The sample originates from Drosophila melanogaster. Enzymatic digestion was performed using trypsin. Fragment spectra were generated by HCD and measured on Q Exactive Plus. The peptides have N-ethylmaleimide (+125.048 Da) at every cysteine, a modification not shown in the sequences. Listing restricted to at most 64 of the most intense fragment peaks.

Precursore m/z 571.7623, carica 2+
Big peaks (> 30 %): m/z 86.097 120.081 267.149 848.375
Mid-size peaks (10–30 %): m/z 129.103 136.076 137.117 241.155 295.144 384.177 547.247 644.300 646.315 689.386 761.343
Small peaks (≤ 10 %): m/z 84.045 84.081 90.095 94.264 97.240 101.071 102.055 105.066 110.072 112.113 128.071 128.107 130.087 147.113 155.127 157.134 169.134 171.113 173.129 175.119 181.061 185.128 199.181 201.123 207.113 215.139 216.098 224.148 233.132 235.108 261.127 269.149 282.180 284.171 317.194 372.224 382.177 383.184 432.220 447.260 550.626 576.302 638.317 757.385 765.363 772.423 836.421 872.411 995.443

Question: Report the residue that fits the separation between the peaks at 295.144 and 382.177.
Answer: gap=87.033; residue=serine (S); residue mass=87.032

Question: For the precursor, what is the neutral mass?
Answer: 1141.510 Da, obtained as 2 × (m/z − 1.00728).

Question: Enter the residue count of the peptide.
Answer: 10 residues long.

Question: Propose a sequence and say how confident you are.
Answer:
#1 FFSDVN[Deamidated]DAAR - 99%

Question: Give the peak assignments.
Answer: 120.08 immonium F; 175.12 y1; 207.11 internal FS-CO; 235.11 internal FS; 267.15 a2; 295.14 b2; 317.19 y3; 382.18 b3; 432.22 y4; 547.25 y5; 646.32 y6; 761.34 y7; 848.38 y8; 995.44 y9

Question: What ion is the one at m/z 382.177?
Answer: The signal at m/z 382.177 corresponds to b3, namely the first 3 residues (FFS), charge 1+.

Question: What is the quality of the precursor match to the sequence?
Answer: Theoretical m/z = 571.7593, thus error = +5.3 ppm.

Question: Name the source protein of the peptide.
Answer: Very long-chain specific acyl-CoA dehydrogenase, mitochondrial (CG7461-RB, C9QPI7), residues 102 to 111 (shared; other genes: 1).